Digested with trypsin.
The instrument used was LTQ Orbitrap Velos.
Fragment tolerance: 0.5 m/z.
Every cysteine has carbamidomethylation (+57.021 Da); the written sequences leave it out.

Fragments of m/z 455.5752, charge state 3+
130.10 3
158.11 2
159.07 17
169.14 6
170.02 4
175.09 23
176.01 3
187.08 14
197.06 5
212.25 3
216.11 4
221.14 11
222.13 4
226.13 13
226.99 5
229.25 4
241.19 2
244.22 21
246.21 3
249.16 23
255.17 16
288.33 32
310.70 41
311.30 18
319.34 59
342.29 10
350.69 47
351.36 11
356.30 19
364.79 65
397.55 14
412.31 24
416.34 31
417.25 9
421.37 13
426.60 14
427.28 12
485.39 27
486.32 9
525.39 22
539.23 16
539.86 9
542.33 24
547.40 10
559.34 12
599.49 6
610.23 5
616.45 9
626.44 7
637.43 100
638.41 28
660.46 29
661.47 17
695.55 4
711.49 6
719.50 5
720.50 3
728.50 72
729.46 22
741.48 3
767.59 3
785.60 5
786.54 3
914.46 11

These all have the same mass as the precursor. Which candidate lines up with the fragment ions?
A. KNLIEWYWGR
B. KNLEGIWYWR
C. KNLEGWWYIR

C, namely KNLEGWWYIR. How many b and y ions match? 3 for A, 6 for B and 13 for C.

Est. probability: 99%
Fragment matches: y1+ = 175.09 | y2+ = 288.33 | y4+ = 637.43 | y4++ = 319.34 | y5++ = 412.31 | b3+ = 356.30 | b4+ = 485.39 | b5+ = 542.33 | b6+ = 728.50 | b6++ = 364.79 | b7+ = 914.46 | b8++ = 539.23 | y1-NH3+ = 158.11 | b2-NH3+ or y3++ = 226.13 | immonium W = 159.07 | b4+ isotope = 486.32 | y4+ isotope = 638.41 | b6+ isotope = 729.46